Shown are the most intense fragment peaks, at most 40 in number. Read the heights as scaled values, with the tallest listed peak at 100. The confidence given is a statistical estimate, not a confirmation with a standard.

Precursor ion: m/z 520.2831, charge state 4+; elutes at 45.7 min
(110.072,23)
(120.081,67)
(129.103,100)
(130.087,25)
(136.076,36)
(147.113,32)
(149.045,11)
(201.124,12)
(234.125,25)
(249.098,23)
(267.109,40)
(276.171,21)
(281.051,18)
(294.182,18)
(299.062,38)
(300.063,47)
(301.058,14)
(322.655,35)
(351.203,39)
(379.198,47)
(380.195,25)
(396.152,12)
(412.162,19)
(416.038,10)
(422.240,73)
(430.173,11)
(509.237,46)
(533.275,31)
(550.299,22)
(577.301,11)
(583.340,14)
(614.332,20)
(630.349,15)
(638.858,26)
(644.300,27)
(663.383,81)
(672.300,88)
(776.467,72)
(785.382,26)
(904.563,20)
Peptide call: LEHEYIQNFKILQAGFK (prob. 99%)
Modifications: none | Elemental formula: C98H148N24O26 | Monoisotopic mass: 2077.0997 Da | Bonds covered: 13 of 16 | Source protein: Microtubule-associated protein RP/EB family member 1 (MAPRE1, Q15691) | Protein's organism: Homo sapiens | Measured neutral mass: 2077.103 Da | Order not fixed by the main ion series: L1-H3, N8-F9
Peak labels: 110.07 (immonium H) | 120.08 (immonium F) | 129.10 (y1-H2O) | 130.09 (y1-NH3) | 136.08 (immonium Y) | 147.11 (y1) | 249.10 (int. EH-H2O) | 267.11 (int. EH) | 276.17 (y2-H2O) | 294.18 (y2) | 351.20 (y3) | 380.20 (b3) | 396.15 (int. EHE) | 412.16 (int. HEY-H2O) | 422.24 (y4) | 430.17 (int. HEY) | 509.24 (b4) | 533.28 (y5-NH3) | 550.30 (y5) | 583.34 (y10++) | 638.86 (y11-NH3++) | 644.30 (a5) | 663.38 (y6) | 672.30 (b5) | 776.47 (y7) | 785.38 (b6) | 904.56 (y8)

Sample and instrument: Sampled organism(s): Homo sapiens. Enzyme used for proteolysis: trypsin. Fragmentation technique: HCD.